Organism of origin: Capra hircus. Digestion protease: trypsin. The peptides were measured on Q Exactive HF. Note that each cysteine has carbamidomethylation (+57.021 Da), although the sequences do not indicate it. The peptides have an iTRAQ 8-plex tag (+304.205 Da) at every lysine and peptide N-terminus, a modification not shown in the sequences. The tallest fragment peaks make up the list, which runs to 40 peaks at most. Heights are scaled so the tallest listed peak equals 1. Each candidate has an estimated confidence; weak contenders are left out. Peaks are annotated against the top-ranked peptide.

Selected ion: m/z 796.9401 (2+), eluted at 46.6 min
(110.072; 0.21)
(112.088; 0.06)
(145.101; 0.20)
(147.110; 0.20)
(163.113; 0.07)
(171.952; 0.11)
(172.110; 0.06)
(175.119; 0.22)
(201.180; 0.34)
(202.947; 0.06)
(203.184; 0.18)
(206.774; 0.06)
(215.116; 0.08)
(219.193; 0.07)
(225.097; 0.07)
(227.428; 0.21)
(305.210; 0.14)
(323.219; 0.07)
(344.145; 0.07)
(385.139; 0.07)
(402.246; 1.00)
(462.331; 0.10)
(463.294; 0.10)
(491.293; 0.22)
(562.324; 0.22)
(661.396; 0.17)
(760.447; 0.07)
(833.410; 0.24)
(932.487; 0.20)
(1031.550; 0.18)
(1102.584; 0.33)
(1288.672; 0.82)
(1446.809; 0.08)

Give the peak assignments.
175.12 y1 +R; 402.25 y4 +GIG; 833.41 y9; 932.49 y10 +V; 1031.55 y11 +V; 1102.58 y12 +A; 491.29 b1 +W; 562.32 b2 +A; 661.40 b3 +V; 215.12 y2-NH3; 463.29 a1; 112.09 imm(R-NH3)

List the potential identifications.
WAVVSGATDGIGR (99%)

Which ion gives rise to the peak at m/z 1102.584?
m/z 1102.584 is due to y12, that is, the last 12 residues (AVVSGATDGIGR), charge 1+.

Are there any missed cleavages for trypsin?
No site was missed.

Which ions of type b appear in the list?
b1, b2 and b3.

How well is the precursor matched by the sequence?
A theoretical m/z of 796.9385 puts the error at +2.0 ppm.